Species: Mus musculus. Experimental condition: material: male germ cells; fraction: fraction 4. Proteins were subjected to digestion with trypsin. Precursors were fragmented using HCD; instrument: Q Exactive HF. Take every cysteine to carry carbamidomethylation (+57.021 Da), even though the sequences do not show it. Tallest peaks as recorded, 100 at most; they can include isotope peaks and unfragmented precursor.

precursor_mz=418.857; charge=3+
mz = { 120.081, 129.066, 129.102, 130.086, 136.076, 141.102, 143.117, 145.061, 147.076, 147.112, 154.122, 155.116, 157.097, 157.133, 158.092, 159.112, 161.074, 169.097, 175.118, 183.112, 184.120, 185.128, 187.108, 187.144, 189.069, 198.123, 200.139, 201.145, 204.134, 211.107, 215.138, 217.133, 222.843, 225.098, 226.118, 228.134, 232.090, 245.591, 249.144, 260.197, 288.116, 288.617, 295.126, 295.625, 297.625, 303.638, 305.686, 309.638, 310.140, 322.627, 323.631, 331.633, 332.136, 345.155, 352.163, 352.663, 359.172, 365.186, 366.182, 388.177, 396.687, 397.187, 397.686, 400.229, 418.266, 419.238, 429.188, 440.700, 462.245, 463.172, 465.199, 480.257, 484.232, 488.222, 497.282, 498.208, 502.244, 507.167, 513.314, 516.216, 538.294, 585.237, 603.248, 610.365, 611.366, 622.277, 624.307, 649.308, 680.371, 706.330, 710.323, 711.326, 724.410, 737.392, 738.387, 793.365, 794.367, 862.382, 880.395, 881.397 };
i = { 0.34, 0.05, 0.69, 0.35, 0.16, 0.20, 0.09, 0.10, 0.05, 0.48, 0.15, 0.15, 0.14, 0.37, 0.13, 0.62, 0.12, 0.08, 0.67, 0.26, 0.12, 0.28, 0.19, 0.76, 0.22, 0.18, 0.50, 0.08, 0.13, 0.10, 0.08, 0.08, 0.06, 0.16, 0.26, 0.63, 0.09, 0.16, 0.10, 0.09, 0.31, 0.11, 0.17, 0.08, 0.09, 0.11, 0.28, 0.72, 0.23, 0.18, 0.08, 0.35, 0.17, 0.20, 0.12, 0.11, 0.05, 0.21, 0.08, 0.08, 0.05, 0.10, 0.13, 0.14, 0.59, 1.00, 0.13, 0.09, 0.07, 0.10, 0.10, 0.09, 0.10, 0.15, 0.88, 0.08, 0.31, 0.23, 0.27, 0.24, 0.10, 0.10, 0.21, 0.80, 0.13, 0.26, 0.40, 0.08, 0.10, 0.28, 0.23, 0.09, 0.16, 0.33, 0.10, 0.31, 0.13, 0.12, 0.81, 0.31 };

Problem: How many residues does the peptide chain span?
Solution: The peptide has 12 residues.

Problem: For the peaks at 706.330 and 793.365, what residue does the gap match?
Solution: The observed gap, 87.035, agrees with the residue mass of serine (S), 87.032.

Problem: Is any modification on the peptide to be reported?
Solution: None to report.

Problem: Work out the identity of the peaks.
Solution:
147.112  y1
365.186  y3
502.244  y4
649.308  y5
706.330  y6
793.365  y7
397.187  y7(2+)
880.395  y8
440.700  y8(2+)
189.069  b2
129.102  y1-H2O
130.086  y1-NH3
484.232  y4-H2O
345.155  y6-NH3(2+)
388.177  y7-H2O(2+)
862.382  y8-H2O
161.074  a2
232.090  int. SSG
429.188  int. SGFH
120.081  immonium F
794.367  y7 13C
881.397  y8 13C

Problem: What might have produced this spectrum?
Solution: MGSVSSGFHSMK (very high)
Probable second peptide in the scan: VGAAYSLR [z=2] - b2 157.097, y1 175.118, b3 228.134, y4 538.294, y6 680.371, y7 737.392